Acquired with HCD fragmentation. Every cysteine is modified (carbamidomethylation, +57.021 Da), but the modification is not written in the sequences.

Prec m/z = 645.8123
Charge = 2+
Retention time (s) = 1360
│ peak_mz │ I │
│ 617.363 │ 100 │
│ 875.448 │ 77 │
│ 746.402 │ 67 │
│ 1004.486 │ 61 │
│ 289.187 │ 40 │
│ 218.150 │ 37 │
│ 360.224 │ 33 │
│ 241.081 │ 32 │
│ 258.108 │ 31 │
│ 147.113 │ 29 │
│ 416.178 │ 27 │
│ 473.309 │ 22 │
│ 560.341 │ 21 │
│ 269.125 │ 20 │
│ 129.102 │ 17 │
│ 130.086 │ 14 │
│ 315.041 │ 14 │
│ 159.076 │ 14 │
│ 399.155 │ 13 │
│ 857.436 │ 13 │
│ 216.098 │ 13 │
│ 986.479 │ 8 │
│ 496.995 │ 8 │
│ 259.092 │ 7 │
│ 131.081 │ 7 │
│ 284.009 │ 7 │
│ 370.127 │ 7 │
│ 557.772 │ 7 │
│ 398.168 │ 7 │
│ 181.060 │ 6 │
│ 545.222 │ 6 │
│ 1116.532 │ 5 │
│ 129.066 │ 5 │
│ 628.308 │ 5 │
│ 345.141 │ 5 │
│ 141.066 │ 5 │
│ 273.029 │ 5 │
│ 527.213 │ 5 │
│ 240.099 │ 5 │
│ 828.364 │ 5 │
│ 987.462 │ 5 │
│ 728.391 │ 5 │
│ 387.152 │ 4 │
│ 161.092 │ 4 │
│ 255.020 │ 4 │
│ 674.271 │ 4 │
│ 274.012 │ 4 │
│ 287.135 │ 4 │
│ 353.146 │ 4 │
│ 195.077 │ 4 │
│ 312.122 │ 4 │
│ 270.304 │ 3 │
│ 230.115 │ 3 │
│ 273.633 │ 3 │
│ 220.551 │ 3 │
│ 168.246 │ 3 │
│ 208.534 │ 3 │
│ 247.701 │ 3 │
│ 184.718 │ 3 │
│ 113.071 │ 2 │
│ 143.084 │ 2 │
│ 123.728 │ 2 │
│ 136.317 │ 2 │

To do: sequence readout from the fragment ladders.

The precursor has m/z 645.8123 and charge 2+, which gives a neutral mass of 1289.610 Da.

The y ions, taken from the C-terminus, build up from water plus a proton (19.018):
y1 147.113: +128.095 = K
y2 218.150: +71.037 = A
y3 289.187: +71.037 = A
y4 360.224: +71.037 = A
y5 473.309: +113.085 = L/I
y6 560.341: +87.032 = S
y7 617.363: +57.022 = G
y8 746.402: +129.039 = E
y9 875.448: +129.046 = E
y10 1004.486: +129.038 = E
Whole peptide (MH+) minus the last y ion: 286.13 = an unread stretch

We read the b series from the N-terminus, starting from a proton (1.007):
b2 159.076: +158.069 = a gap (could be A + S, or G + T, in either order)
b3 287.135: +128.059 = Q
b4 416.178: +129.043 = E
b5 545.222: +129.044 = E
b6 674.271: +129.049 = E

The steps fix [158.069]QEEEGSLAAAK, where a mass stands for residues that they leave open. Read L as L or I.

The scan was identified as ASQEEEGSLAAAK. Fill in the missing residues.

158.069 Da is AS, whose residues add up to 158.069.
Calculated mass 1289.610 Da; observed 1289.610 Da.

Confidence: firm
Fragment ions: y1-H2O at 129.102, y1-NH3 at 130.086, a2 at 131.081, b2-H2O at 141.066, y1 at 147.113, b2 at 159.076, int SQ at 216.098, y2 at 218.150, int QE-CO at 230.115, int QE-H2O at 240.099, int EE-H2O at 241.081, int QE at 258.108, int EE at 259.092, b3-H2O at 269.125, b3 at 287.135, y3 at 289.187, int SQE at 345.141, y4 at 360.224, int QEE at 387.152, b4-H2O at 398.168, b4-NH3 at 399.155, b4 at 416.178, y5 at 473.309, b5-H2O at 527.213, b5 at 545.222, y11-H2O^2+ at 557.772, y6 at 560.341, y7 at 617.363, b6 at 674.271, y8-H2O at 728.391, y8 at 746.402, y9-H2O at 857.436, y9 at 875.448, y10-H2O at 986.479, y10-NH3 at 987.462, y10 at 1004.486